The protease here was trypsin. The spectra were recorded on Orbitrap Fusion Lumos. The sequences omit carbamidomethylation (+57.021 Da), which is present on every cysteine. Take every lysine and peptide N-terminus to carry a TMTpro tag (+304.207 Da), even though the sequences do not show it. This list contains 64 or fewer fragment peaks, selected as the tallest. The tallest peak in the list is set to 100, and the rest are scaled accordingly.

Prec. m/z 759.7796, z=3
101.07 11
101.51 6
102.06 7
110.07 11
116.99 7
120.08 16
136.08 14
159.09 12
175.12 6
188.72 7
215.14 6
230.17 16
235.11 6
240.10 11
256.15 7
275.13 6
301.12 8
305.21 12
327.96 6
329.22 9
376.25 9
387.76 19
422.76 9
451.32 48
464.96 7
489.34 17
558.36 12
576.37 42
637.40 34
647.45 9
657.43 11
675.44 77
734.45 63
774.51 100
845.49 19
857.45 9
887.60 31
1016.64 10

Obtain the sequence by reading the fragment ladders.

The precursor m/z of 759.7796 at charge 3+ translates to a neutral mass of 2276.317 Da.

y series, reading in from the C-terminus, initial value water plus a proton (19.018):
y1 451.32: +432.30 = K(+304.21)
y2 637.40: +186.08 = W
y3 734.45: +97.05 = P
Remaining mass between the last y ion and MH+: 1542.87 = a stretch that the mass alone does not identify

b-ion ladder, read starting at the N-terminus, from a single proton (1.007):
b1 376.25: +375.24 = A with the terminal +304.21
b2 489.34: +113.09 = L/I
b3 576.37: +87.03 = S
b4 675.44: +99.07 = V
b5 774.51: +99.07 = V
b6 887.60: +113.09 = L/I
b7 1016.64: +129.04 = E

b 1016.64 plus y 734.45 differs from the neutral mass plus two protons by 527.24 = a stretch that the mass alone does not identify

Reading, N- to C-terminus: ALSVVLE<gap 527.24>PWK (unresolved stretches are given as masses). L stands for leucine or isoleucine, which have the same mass.

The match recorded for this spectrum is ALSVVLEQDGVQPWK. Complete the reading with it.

QDGVQ weighs 527.234, for the gap of 527.24.
Calculated mass 2276.303 Da; observed 2276.317 Da.

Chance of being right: 0.99
Explained peaks:
101.07,immonium Q
102.06,immonium E
159.09,immonium W
301.12,int(QDG)
305.21,intact tag
376.25,b1
451.32,y1
489.34,b2
558.36,b3-H2O
576.37,b3
637.40,y2
657.43,b4-H2O
675.44,b4
734.45,y3
774.51,b5
845.49,y4-NH3
887.60,b6
1016.64,b7